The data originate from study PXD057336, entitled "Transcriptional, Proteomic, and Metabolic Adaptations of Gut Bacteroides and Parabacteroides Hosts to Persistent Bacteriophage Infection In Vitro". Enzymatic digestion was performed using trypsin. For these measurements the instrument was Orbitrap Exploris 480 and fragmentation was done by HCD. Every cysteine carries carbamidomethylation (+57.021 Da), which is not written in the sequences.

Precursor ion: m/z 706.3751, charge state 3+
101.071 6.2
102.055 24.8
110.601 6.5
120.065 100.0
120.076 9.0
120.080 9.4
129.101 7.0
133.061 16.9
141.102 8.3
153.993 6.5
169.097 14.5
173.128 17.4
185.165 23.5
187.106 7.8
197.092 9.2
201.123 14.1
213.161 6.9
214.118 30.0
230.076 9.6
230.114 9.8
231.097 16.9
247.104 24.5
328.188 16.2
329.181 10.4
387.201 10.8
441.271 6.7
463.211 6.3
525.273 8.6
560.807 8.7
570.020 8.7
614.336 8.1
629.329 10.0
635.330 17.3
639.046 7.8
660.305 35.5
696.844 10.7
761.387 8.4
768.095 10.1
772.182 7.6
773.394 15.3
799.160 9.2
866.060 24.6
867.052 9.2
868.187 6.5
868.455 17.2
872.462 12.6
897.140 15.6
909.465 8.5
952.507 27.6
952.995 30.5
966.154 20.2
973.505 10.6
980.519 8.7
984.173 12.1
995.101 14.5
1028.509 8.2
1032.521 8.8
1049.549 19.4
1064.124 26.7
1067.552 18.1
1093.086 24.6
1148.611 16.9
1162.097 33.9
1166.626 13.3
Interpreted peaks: y6 660.31; b2 214.12; y18(2+) 952.51; y18(3+) 635.33; y16(2+) 868.46; y7 773.39; y8 872.46; y7(2+) 387.20; y9 973.51; F immonium 120.08; b2-NH3 197.09; b9-NH3 909.47; y14(2+) 761.39; y2-NH3 187.11; y1-H2O 129.10
Peptide call: VNPATISKDAFTVLGFDHGK (highly likely, 90%)
PTMs: none
Theoretical neutral mass: 2116.0953 Da
Precursor error: +3.9 ppm
Explained intensity: 23%
Precursor neutral mass: 2116.103 Da
Order not fixed by the main ion series: V1-N2, P3-A4, T5-I6, S7-F11, G15-K20
Probable second peptide in the scan: VLDLIAHM[Oxidation]ASVNN [z=2] - y1 133.06; b2 213.16; y2 247.10; b3 328.19; b4 441.27; b9 980.52; b10 1067.55; b11 1166.63